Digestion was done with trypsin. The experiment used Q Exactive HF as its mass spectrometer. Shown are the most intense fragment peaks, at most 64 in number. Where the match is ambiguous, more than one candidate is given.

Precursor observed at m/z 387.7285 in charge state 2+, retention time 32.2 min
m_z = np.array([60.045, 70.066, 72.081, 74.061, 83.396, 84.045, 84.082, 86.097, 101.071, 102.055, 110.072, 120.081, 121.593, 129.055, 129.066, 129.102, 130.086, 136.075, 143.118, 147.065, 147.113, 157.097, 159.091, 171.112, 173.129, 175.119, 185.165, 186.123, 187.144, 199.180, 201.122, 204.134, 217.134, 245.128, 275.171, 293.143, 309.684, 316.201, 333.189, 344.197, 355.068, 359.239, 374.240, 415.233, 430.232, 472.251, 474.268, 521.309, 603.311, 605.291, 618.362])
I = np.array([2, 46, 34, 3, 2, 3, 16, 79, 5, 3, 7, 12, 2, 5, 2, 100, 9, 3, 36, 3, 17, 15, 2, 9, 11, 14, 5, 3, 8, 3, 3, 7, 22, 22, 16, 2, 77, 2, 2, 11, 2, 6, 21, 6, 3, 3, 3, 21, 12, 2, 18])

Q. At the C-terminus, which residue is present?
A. Lysine, K.

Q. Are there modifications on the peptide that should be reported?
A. Negative.

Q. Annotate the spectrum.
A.
y1 147.113
y2 204.134
y3 275.171
y4 374.240
y5 521.309
y6 618.362
y6++ 309.684
b2 157.097
y1-NH3 130.086
y2-H2O 186.123
a2 129.102
int(AG-CO) 101.071
int(AG) 129.066
int(VA-CO) 143.118
int(VA) 171.112
int(PF-CO) 217.134
int(PF) 245.128
int(VPF) 344.197
int(PFVA) 415.233
imm(P) 70.066
imm(V) 72.081
imm(K-NH3) 84.082
imm(F) 120.081

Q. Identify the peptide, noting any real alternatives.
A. GVPFVAGK, very high

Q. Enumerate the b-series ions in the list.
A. b2.

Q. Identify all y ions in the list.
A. y1, y2, y3, y4, y5 and y6.